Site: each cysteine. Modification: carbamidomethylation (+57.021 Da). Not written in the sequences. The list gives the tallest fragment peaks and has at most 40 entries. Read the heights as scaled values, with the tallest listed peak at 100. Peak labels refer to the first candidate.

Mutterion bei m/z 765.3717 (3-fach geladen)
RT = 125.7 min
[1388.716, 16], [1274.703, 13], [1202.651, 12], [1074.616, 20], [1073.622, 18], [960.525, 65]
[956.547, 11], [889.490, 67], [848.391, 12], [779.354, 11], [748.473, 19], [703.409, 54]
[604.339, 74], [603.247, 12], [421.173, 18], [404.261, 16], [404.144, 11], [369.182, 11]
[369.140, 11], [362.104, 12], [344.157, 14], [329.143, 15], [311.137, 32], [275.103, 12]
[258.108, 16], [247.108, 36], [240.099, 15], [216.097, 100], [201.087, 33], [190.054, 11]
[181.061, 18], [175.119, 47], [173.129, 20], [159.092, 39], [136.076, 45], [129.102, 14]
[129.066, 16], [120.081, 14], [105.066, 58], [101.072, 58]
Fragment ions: 175.119: y1 +R; 404.261: y3 +TK; 604.339: y5 +AE; 703.409: y6 +V; 889.490: y7 +W; 960.525: y8 +A; 1073.622: y9 +L; 1202.651: y10 +E; 1388.716: y12 +DA; 216.097: b2 +SQ; 344.157: b3 +Q; 201.087: AE internal; 240.099: EQ-H2O internal; 258.108: EQ internal; 311.137: EQA-H2O internal; 329.143: EQA internal; 421.173: QYE internal; 101.072: Imm-Q; 136.076: Imm-Y; 159.092: Imm-W; 1074.616: y9 13C
Rank 1: SQQYEQAADAELAWVAETKR
Confidence: secure
Competing matches: n/a
Calculated monoisotopic mass: 2293.0975 Da; Precursor mass error: -1.8 ppm; Bond coverage: 11 of 19; From protein: Microtubule-actin cross-linking factor 1, isoforms 6/7 (MACF1, O94854); Neutral mass: 2293.093 Da; Residues whose order the peaks leave open: S1-Q2, Y4-A8, D9-A10, A16-E17, T18-K19

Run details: In terms of species, the sample is from Homo sapiens. Recorded for this sample: strain: HUVEC (primary human umbilical vein endothelial cells); material: endothelial cells; treatment: interleukin 1-beta; extract: nuclear protein fraction; method: label-free DDA, Q Exactive. Proteins were digested with trypsin. Fragmentation type: HCD.